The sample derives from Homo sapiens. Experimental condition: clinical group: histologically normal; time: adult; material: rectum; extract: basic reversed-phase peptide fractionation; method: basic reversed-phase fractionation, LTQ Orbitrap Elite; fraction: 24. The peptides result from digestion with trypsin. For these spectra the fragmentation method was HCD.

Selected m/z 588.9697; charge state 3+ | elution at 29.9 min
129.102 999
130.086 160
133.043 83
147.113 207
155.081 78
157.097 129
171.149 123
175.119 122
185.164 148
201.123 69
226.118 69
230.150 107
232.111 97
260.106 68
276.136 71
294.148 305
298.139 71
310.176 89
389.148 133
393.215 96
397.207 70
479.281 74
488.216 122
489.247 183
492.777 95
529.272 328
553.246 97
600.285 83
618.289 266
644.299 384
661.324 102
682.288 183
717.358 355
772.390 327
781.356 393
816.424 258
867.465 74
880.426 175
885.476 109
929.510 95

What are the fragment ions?
  147.113 y1 +K
  294.148 y2 +M[Oxidation]
  393.215 y3 +V
  553.246 y4 +C[Carbamidomethyl]
  682.288 y5 +E
  781.356 y6 +V
  880.426 y7 +V
  529.272 b4
  644.299 b5 +D
  772.390 b6 +K
  885.476 b7 +L
  492.777 b8^2 +V
  129.102 y1-H2O
  130.086 y1-NH3
  230.150 y2-CH4SO
  276.136 y2-H2O
  489.247 y4-CH4SO
  618.289 y5-CH4SO
  717.358 y6-CH4SO
  816.424 y7-CH4SO
  929.510 y8-CH4SO
  867.465 b7-H2O
  232.111 C[Carbamidomethyl]V-CO internal
  260.106 C[Carbamidomethyl]V internal
  389.148 VEC[Carbamidomethyl] internal
  488.216 VVEC[Carbamidomethyl] internal
  133.043 imm C(cam)

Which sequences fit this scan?
KREDDKLVVEC[Carbamidomethyl]VM[Oxidation]K
Match probability: 0.99

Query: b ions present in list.
b4, b5, b6, b7 and b8.